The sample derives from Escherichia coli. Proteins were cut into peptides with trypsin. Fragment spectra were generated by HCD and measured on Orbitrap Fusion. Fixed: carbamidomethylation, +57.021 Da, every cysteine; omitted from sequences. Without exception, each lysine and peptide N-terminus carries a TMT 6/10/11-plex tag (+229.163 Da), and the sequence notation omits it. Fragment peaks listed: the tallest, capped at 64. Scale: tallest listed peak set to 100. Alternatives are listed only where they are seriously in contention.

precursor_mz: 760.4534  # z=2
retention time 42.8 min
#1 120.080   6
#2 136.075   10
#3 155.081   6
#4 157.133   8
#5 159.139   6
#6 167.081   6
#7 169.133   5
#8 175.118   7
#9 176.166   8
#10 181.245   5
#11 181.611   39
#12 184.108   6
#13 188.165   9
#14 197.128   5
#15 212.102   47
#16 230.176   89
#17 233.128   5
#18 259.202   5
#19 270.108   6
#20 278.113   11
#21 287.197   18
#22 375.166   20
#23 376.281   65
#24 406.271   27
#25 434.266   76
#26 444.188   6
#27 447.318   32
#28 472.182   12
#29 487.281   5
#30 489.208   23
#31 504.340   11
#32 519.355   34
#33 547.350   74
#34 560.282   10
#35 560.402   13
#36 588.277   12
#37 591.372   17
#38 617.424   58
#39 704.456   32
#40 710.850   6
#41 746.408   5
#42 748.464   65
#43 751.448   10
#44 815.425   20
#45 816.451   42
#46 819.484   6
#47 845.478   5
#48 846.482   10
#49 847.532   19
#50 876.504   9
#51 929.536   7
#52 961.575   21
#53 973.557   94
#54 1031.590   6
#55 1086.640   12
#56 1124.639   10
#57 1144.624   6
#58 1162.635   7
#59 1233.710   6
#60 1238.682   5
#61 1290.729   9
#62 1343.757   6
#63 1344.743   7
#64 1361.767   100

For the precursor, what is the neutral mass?
Neutral mass = 2 × (m/z − 1.00728) = 1518.892 Da.

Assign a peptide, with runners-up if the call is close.
GFLPGDLSQK
Conf.: 99%

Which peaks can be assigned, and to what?
120.080 (imm(F)), 155.081 (int PG), 259.202 (a(1)), 270.108 (int PGD), 287.197 (b(1)), 376.281 (y(1)), 406.271 (a(2)), 434.266 (b(2)), 487.281 (y(7)^2+), 504.340 (y(2)), 519.355 (a(3)), 547.350 (b(3)), 591.372 (y(3)), 704.456 (y(4)), 751.448 (prec-H2O^2+), 816.451 (b(6)), 819.484 (y(5)), 876.504 (y(6)), 929.536 (b(7)), 973.557 (y(7)), 1086.640 (y(8)), 1144.624 (b(9)), 1233.710 (y(9))